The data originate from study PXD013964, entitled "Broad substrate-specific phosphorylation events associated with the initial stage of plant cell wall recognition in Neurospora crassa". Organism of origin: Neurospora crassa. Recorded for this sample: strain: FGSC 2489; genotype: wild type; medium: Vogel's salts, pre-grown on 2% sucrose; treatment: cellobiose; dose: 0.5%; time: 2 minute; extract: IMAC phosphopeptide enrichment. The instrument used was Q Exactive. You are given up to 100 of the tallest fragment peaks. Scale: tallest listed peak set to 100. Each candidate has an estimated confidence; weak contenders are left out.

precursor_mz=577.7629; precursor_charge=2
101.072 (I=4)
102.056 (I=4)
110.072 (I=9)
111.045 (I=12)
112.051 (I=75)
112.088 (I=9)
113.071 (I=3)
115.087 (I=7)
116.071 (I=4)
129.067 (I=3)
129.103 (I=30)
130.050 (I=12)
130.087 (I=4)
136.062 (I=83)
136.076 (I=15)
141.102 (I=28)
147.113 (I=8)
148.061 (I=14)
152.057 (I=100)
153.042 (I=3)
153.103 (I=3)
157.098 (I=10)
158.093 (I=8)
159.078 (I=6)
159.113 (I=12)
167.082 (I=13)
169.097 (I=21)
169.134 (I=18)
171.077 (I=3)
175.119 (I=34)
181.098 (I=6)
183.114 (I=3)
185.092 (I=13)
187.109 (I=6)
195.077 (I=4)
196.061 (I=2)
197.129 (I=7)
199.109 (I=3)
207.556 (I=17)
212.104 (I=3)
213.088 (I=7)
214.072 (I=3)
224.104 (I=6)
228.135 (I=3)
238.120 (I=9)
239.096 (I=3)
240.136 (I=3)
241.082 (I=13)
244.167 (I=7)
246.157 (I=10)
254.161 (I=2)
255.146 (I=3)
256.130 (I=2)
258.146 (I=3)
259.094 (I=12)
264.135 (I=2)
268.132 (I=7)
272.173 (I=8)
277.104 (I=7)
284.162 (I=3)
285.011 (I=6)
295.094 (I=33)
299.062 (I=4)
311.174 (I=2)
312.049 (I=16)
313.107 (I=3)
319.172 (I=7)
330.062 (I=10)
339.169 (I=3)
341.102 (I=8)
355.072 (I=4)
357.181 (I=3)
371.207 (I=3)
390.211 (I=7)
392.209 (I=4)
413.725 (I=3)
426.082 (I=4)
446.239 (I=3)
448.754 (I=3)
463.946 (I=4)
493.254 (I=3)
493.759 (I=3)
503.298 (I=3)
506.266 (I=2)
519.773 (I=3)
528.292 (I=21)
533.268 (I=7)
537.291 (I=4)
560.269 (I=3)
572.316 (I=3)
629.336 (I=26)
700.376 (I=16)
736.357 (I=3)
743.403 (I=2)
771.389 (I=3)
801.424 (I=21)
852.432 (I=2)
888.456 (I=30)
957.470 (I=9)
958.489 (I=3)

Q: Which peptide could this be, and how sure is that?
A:
1. APSTAGS[+79.9663]LAGSR - near certain

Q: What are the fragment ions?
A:
  112.088 immonium R-NH3
  141.102 a2
  158.093 y1-NH3
  169.097 b2
  175.119 y1
  228.135 a3
  238.120 b3-H2O
  256.130 b3
  319.172 y3
  339.169 b4-H2O
  357.181 b4
  390.211 y4
  493.254 y11-H3PO4++
  493.759 y11-H3PO4++ M+1
  503.298 y5
  572.316 y6-H3PO4
  629.336 y7-H3PO4
  700.376 y8-H3PO4
  801.424 y9-H3PO4
  888.456 y10-H3PO4

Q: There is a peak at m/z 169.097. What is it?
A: The m/z 169.097 peak is b2, meaning the first 2 residues (AP), charge 1+.

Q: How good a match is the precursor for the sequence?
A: From the calculated m/z, 577.7637, an error of -1.4 ppm follows.